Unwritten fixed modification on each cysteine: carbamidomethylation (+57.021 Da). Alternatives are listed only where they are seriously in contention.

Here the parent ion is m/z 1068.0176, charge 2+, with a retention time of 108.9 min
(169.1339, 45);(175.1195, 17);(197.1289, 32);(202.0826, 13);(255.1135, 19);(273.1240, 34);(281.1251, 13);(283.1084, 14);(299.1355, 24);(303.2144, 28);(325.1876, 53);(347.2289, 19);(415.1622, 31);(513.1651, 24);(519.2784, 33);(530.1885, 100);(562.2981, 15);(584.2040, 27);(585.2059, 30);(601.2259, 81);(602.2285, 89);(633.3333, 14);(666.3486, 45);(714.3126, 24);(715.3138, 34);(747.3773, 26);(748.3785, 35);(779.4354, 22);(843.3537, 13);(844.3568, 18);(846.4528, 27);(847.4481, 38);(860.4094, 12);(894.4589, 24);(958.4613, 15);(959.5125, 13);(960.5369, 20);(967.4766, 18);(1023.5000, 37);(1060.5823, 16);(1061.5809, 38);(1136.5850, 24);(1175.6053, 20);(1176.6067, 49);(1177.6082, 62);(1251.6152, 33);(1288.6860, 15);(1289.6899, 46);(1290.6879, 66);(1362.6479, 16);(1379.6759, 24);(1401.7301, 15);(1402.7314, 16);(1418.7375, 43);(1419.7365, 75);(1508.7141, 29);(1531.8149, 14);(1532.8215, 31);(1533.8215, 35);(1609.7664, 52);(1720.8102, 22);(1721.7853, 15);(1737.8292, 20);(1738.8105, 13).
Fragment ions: 347.2289 y3 +SLK, 519.2784 y5 +GD, 666.3486 y6 +F, 779.4354 y7 +I, 894.4589 y8 +D, 1023.5000 y9 +E, 1136.5850 y10 +I, 1251.6152 y11 +D, 1379.6759 y12 +Q, 1508.7141 y13 +E, 1609.7664 y14 +T, 1737.8292 y15 +Q, 967.4766 y17++ +PV, 202.0826 b2 +NS, 299.1355 b3 +P, 1362.6479 y12-NH3, 1720.8102 y15-NH3, 860.4094 y15-H2O++, 958.4613 y17-H2O++, 281.1251 b3-H2O, 325.1876 internal PVQ
Putative peptide: NSPVQTEQDIEDIFGDSLK
Confidence in the match: very likely, 90%
Also possible: nothing close
Modified residues: none; Theoretical neutral mass: 2134.0066 Da; Error: +6.6 ppm; Share of listed intensity explained: 28%; Bonds covered: 14 of 18; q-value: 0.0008; Termini: one end was not made by the enzyme; Stretches of unproven order: N1-S2, G15-D16, S17-K19

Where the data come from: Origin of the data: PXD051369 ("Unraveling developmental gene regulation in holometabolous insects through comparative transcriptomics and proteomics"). In terms of species, the sample is from Bombyx mori. Conditions of this sample: material: whole animal; time: egg, freshly laid (white); stage: egg. Digestion: trypsin. Instrument = Orbitrap Exploris 480; fragmentation = HCD.